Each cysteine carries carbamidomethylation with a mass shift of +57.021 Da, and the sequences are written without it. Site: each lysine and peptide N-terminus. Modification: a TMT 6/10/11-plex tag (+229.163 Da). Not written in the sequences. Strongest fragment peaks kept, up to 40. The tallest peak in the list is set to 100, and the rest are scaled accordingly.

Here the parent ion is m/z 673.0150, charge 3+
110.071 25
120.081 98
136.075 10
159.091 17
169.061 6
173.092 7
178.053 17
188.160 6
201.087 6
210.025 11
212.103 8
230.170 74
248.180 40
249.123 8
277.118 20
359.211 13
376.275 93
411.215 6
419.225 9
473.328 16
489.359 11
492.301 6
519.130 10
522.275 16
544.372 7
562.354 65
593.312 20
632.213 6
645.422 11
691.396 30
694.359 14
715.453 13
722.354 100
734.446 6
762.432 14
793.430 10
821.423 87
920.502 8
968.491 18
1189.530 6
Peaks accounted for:
376.275  y1
562.354  y2
691.396  y3
762.432  y4
920.502  y6
359.211  b1
522.275  b2
593.312  b3
722.354  b4
821.423  b5
968.491  b6
694.359  a4
793.430  a5
173.092  internal-TA
201.087  internal-AE
249.123  internal-FE-CO
277.118  internal-FE
120.081  F immonium
136.075  Y immonium
159.091  W immonium
230.170  cleaved tag
Top candidate: EYAEVFEGTAEWK
Confidence: 0.99
Calculated monoisotopic mass: 2016.0246 Da
Matched intensity: 77%
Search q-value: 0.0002
Measured neutral mass: 2016.023 Da
Residues the ladder does not order: G8-T9

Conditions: Digestion: trypsin.